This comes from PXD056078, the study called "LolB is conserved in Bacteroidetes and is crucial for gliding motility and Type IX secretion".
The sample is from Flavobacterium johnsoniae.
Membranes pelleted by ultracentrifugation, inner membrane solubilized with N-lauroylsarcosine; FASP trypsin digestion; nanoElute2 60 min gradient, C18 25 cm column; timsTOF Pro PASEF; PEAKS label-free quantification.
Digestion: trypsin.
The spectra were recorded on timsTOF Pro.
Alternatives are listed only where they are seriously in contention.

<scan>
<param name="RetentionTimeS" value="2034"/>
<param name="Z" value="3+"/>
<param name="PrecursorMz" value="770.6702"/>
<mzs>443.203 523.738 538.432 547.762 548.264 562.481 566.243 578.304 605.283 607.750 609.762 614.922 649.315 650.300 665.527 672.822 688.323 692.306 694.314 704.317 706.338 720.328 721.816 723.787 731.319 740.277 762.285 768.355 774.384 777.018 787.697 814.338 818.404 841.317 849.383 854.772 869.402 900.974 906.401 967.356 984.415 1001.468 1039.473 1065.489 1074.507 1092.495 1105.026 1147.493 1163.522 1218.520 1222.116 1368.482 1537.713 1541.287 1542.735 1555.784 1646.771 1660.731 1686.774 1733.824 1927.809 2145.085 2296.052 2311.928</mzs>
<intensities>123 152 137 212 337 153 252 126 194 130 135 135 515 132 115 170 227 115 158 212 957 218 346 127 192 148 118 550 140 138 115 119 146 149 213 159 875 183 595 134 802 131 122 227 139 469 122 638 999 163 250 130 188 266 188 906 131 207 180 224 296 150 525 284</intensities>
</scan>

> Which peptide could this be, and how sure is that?
* YHTFTAGAGWAYDYGTAQDSK	0.99

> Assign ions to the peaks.
548.264 = y5, 649.315 = y6, 706.338 = y7, 869.402 = y8, 984.415 = y9, 1147.493 = y10, 1218.520 = y11, 609.762 = y11^2+, 731.319 = y13^2+, 1660.731 = y16, 650.300 = b5, 849.383 = b8, 906.401 = b9, 1092.495 = b10, 1163.522 = b11, 688.323 = y7-H2O

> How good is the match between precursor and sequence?
The expected m/z is 770.6748, making the error -5.9 ppm.